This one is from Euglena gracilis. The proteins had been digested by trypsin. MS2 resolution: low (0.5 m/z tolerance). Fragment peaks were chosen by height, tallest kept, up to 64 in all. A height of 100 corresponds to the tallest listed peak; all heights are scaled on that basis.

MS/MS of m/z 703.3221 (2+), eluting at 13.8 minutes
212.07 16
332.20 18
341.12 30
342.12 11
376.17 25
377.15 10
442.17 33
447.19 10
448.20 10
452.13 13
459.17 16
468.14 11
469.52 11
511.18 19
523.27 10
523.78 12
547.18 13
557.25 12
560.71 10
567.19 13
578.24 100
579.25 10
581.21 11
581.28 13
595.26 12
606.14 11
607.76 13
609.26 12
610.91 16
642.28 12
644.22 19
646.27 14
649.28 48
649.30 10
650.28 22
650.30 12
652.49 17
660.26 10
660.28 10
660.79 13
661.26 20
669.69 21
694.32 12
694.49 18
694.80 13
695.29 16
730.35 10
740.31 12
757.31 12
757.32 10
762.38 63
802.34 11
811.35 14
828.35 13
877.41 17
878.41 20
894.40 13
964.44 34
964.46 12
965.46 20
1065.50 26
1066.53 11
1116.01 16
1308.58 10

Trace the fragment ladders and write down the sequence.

Precursor m/z 703.3221 at 2+ works out to 1404.630 Da neutral mass.

y ladder, read from the C-terminal end, beginning with water plus a proton (19.018):
y? 376.17: +357.15 = a gap, not read here
y? 447.19: +71.02 = A
y? 578.24: +131.05 = M
y? 649.28: +71.04 = A
y? 762.38: +113.10 = L/I
y? 877.41: +115.03 = D
y? 964.44: +87.03 = S
y? 1065.50: +101.06 = T
y? 1308.58: +243.08 = possibly D + K/Q, or E + N, or G + W, or R + S (order not shown)
Final y -> MH+: 97.06 = P

The b series is read from the N-terminus and starts from a proton (1.007):
b2 212.07: +211.06 = possibly N + P (order not shown)
b3 341.12: +129.05 = E
b4 442.17: +101.05 = T
b6 644.22: +202.05 = possibly A + M, or D + S, or T + T (order not shown)
b7 757.31: +113.09 = L/I
b8 828.35: +71.04 = A

From b 212.07, y 1308.58 and the neutral mass: 114.01 = N

These steps get as far as PNETSDLAMA[357.15], leaving the gaps open. L = Leu or Ile.

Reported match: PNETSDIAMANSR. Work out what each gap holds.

NSR accounts for the 357.15 gap (calc. 357.176).
Peptide mass: 1404.630 Da (calculated).

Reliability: 99%
Ions assigned: 578.24 (y5), 762.38 (y7), 649.28 (y6), 964.44 (y9), 442.17 (b4), 341.12 (b3), 1065.50 (y10), 376.17 (y3), 511.18 (b5-H2O), 644.22 (b6), 694.49 (precursor-H2O++), 877.41 (y8), 212.07 (b2), 811.35 (b8-NH3), 828.35 (b8), 757.31 (b7), 740.31 (b7-NH3), 1066.53 (y10 isotope), 579.25 (y5 isotope), 1308.58 (y12), 447.19 (y4)